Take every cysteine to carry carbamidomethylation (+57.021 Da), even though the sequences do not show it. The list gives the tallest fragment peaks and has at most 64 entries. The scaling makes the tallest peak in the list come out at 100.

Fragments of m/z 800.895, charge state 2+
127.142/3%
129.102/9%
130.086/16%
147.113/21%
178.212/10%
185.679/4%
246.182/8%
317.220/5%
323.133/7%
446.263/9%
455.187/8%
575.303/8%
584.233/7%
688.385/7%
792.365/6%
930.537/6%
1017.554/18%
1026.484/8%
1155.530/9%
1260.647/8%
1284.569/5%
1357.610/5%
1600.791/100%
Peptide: [-17.0265]-QTQNESNKLEEAVK
Reliability: 0.99
Mods: cyclisation to pyroglutamate on the N-terminus
Formula: C66H109N19O27
Bond coverage: 10 of 13
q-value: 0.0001
Source protein: Cytoplasmic tRNA 2-thiolation protein 1 (LOC113504523, A0A7E5WQN9)
Organism: Trichoplusia ni
Observed mass: 1599.775 Da
Residues the ladder does not order: Q1-Q3, N7-K8
Interpreted peaks: 1600.791 p; 147.113 y1; 1017.554 y9; 130.086 y1-NH3; 446.263 y4; 129.102 y1-H2O; 1155.530 b10; 1260.647 y11; 246.182 y2; 1026.484 b9; 575.303 y5; 455.187 b4; 323.133 b3-H2O; 688.385 y6; 584.233 b5; 930.537 y8; 1284.569 b11; 317.220 y3

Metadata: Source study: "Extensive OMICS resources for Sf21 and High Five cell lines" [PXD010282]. Organisms in this study: Spodoptera frugiperda and Trichoplusia ni. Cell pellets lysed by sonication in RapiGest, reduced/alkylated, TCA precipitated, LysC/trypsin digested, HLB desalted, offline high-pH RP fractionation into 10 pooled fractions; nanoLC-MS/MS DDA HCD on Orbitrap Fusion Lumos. Recorded for this sample: strain: High Five; material: cells; extract: tryptic peptides, high pH reversed-phase prefractionated; method: MaxQuant Andromeda peak list, HCD FTMS. The proteins underwent trypsin digestion. Fragment m/z values are singly charged equivalents where a charge could be assigned, and as recorded otherwise.